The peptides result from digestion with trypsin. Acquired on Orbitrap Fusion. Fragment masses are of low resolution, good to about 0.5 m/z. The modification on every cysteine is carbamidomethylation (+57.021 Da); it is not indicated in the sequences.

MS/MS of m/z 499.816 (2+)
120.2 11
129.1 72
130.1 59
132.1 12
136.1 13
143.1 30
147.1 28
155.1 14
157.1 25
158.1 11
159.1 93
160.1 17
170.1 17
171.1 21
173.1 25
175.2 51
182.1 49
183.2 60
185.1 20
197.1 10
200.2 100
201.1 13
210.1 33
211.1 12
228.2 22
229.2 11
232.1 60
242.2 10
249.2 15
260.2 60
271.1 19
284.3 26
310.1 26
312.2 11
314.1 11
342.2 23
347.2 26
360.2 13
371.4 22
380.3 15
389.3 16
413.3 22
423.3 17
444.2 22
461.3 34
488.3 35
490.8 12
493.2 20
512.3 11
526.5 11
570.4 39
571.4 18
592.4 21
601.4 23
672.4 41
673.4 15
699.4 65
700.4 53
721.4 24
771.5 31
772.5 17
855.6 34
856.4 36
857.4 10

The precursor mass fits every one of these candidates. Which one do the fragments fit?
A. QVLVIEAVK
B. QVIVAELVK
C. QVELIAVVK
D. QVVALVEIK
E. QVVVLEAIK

It's D: QVVALVEIK.

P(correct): 0.99
Explained peaks: y1-H2O at 129.1, y1 at 147.1, a2 at 200.2, b2-H2O at 210.1, b2 at 228.2, y2-H2O at 242.2, y2 at 260.2, b3-NH3 at 310.1, b4-H2O at 380.3, y3 at 389.3, y4 at 488.3, precursor-H2O²⁺ at 490.8, b5-H2O at 493.2, b6-H2O at 592.4, y5 at 601.4, y6 at 672.4, y6 iso1 at 673.4, b7-H2O at 721.4, y7 at 771.5, y7 iso1 at 772.5